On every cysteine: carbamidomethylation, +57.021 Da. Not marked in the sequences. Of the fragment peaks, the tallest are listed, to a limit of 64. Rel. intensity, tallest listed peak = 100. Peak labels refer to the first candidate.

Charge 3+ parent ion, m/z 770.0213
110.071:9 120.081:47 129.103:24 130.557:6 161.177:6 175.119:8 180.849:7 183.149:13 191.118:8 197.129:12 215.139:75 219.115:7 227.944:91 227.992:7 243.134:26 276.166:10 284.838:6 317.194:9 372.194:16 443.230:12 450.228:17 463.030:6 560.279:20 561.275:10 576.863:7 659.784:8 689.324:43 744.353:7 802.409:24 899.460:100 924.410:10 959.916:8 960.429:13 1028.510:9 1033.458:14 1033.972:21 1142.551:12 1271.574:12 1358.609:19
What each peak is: 175.119 (y1 +R); 317.194 (y3 +AA); 560.279 (y5 +NE); 689.324 (y6 +E); 802.409 (y7 +I); 899.460 (y8 +P); 450.228 (y8++); 1028.510 (y9 +E); 1142.551 (y10 +N); 1271.574 (y11 +E); 1358.609 (y12 +S); 924.410 (y16++); 959.916 (y17++ +A); 1033.458 (y18++ +F); 243.134 (b2 +EI); 372.194 (b3-H2O); 443.230 (b4-H2O); 215.139 (a2); 191.118 (int. FA-CO); 219.115 (int. FA); 120.081 (imm F)
Rank 1: EIFAMDDKSENEPIENEAAR, near certain
PTMs: none
Formula: C96H150N26O38S
Precursor mass error: +4.1 ppm
Share of listed intensity explained: 65%
Cleavages seen: 13 of 19
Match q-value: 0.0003
Residues whose order the peaks leave open: E1-I2, M5-K8, N16-E17

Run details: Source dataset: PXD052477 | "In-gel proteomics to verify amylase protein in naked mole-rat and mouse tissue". The study's record names Mus musculus and Heterocephalus glaber. Recorded for this sample: extract: in-gel tryptic digest. Protein digestion was performed with trypsin. Instrument = Orbitrap Exploris 480; fragmentation = HCD.